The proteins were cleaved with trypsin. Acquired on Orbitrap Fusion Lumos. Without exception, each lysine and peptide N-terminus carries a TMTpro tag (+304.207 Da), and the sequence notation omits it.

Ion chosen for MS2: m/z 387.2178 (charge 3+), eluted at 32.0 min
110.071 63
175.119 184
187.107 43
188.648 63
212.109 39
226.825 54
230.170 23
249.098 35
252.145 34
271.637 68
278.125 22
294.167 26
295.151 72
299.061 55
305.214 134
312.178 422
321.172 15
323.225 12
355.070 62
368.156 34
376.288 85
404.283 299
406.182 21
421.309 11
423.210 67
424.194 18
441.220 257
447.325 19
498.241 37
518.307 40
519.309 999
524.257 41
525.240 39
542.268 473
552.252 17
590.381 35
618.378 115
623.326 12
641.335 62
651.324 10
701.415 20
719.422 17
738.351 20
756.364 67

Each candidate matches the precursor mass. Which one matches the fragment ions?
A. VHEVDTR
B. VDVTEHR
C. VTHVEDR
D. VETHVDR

Result: B, VDVTEHR.

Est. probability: 0.99
What each peak is:
ion	m/z
imm(H)	110.071
y1	175.119
y3-H2O++	212.109
y4++	271.637
y2-H2O	294.167
y2-NH3	295.151
whole tag	305.214
y2	312.178
y5++	321.172
int TEH	368.156
a1	376.288
b1	404.283
y3-H2O	423.210
y3-NH3	424.194
y3	441.220
b2	519.309
y4-H2O	524.257
y4-NH3	525.240
y4	542.268
a3	590.381
b3	618.378
y5-H2O	623.326
y5	641.335
b4-H2O	701.415
b4	719.422
y6-H2O	738.351
y6	756.364